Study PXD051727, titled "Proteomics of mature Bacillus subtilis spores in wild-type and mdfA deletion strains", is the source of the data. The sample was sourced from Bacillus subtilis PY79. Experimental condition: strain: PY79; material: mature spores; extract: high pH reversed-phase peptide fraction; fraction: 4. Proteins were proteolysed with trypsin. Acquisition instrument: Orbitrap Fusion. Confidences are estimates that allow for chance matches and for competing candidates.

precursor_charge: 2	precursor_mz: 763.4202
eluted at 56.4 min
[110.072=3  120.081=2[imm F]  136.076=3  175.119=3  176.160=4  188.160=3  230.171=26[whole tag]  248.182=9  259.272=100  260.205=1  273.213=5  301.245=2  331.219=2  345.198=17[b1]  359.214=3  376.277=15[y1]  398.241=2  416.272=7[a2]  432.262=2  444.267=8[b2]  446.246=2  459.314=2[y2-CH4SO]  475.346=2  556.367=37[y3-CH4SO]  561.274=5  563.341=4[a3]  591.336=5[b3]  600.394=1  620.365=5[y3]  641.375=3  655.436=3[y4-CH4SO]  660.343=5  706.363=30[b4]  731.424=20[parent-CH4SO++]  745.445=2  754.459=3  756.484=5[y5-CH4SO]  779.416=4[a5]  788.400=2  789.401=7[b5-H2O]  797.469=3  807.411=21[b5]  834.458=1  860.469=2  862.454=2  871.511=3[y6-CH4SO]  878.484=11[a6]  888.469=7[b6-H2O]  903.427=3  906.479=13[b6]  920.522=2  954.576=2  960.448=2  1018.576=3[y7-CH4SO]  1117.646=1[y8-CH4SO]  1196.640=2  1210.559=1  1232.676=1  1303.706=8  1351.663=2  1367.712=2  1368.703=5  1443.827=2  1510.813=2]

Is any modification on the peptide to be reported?
Yes, the peptide carries a TMT 6/10/11-plex tag on the N-terminus, oxidation on M8 and a TMT 6/10/11-plex tag on K9.

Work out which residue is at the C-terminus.
It is lysine (K).

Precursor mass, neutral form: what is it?
Neutral mass: 1524.826 Da; formula: (m/z − 1.00728) × 2.

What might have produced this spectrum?
(tmt)-DVFDTVPM(ox)K(tmt)
Probability correct: 99%

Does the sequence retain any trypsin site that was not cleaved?
None present.

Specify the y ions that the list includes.
y1 and y3.

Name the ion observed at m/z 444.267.
The annotation at m/z 444.267 is b2, which stands for the first 2 residues (DV), charge 1+.

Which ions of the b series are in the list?
b1, b2, b3, b4, b5 and b6.